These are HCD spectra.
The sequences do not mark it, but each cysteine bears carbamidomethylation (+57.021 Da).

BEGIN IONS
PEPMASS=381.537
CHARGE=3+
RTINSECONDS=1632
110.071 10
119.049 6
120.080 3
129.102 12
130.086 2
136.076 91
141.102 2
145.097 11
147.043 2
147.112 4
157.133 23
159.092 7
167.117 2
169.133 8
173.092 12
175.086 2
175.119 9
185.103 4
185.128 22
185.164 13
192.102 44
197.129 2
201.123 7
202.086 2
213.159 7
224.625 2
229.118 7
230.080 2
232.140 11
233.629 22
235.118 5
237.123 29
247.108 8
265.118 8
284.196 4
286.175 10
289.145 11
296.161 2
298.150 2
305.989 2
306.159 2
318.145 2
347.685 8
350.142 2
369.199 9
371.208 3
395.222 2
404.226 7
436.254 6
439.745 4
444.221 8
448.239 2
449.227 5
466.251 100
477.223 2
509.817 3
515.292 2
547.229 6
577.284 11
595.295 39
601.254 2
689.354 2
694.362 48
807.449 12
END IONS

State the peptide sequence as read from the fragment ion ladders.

The 3+ precursor at m/z 381.537 corresponds to a neutral mass of 1141.589 Da.

Take water plus a proton (19.018) as the start and read the y series from the C-terminus:
y1 175.119: +156.101 = R
y2 232.140: +57.021 = G
y3 369.199: +137.059 = H
y4 466.251: +97.052 = P
y5 595.295: +129.044 = E
y6 694.362: +99.067 = V
y7 807.449: +113.087 = L/I
End of the y ladder to MH+: 335.15 = a gap of unknown composition

Putting the steps together: <gap 335.15>LVEPHGR. This is not a full sequence. Leu and Ile weigh the same, so both are written L.

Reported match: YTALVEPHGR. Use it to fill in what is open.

- YTA: calculated 335.148, observed 335.15
Its calculated mass is 1141.588 Da, and the precursor gives 1141.589.

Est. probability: 0.99
Peak labels:
Imm-H 110.07
Imm-Y 136.08
int TA-CO 145.10
int AL-CO 157.13
int TA 173.09
y1+ 175.12
y3++ 185.10
int AL 185.13
int LV-CO 185.16
int VE-CO 201.12
int LV 213.16
int VE 229.12
y2+ 232.14
y4++ 233.63
int PH 235.12
a2+ 237.12
b2-H2O+ 247.11
b2+ 265.12
int ALV 284.20
int TAL 286.18
y5-H2O++ 289.15
y5++ 298.15
b3-H2O+ 318.15
y6++ 347.69
y3+ 369.20
y7-H2O++ 395.22
y7++ 404.23
y8++ 439.75
y4-H2O+ 448.24
y4-NH3+ 449.23
y4+ 466.25
y5-H2O+ 577.28
y5+ 595.30
y6+ 694.36
y7+ 807.45